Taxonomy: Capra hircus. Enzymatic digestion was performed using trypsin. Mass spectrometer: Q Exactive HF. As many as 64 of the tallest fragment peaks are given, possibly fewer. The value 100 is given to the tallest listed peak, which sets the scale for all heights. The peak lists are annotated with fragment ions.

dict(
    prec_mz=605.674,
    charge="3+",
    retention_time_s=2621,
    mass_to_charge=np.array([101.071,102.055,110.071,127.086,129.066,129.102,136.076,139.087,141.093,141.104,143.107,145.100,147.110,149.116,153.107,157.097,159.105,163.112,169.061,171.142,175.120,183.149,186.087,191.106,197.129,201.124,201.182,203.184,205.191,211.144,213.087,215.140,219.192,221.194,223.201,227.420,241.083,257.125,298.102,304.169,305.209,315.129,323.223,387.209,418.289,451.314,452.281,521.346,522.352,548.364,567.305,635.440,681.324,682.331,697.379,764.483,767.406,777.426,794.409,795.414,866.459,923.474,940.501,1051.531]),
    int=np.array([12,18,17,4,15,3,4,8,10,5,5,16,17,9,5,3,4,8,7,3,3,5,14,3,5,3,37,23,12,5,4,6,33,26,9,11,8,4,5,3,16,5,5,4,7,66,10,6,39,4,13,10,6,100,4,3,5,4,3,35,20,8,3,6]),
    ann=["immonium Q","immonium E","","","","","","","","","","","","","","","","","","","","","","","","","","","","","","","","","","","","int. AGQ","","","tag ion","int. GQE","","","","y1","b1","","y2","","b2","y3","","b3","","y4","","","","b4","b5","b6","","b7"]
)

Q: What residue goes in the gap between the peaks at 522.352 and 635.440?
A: The step is 113.088; leucine or isoleucine (L/I) has residue mass 113.084 and matches it.

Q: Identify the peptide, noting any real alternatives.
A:
1. [iTRAQ8plex]-FDDIAGQELAK[iTRAQ8plex], firm